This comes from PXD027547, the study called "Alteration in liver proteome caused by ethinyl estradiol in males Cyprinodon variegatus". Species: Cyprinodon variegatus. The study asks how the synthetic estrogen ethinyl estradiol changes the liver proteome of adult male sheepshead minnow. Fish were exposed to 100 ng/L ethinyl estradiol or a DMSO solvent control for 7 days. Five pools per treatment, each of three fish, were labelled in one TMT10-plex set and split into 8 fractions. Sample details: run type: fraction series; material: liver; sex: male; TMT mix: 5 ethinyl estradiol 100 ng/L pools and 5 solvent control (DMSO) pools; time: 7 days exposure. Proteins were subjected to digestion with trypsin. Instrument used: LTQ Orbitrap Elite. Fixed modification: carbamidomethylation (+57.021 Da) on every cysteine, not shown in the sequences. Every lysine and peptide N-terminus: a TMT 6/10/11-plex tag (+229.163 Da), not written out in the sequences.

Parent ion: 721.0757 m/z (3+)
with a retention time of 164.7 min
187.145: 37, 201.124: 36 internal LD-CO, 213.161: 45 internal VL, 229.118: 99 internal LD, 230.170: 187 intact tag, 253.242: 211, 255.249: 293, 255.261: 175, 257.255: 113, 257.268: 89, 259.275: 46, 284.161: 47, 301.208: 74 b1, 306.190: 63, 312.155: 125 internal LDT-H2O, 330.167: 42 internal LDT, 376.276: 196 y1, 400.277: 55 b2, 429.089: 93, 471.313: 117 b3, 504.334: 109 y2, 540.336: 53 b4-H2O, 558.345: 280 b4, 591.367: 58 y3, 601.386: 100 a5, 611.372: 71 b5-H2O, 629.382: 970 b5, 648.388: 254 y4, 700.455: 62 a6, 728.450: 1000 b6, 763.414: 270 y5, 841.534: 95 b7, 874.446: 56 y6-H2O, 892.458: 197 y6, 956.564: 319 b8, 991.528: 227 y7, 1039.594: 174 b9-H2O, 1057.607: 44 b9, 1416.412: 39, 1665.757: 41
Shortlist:
1. AVASAVLDTIVEDGSQK: very strong, 99%
Modified residues: only the fixed ones
Monoisotopic mass: 2160.2044 Da
Intensity explained: 81%
Bonds covered: 16 of 16
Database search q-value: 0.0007
Observed mass: 2160.205 Da
Cleavage: one end was not made by the enzyme
Residues whose order the peaks leave open: none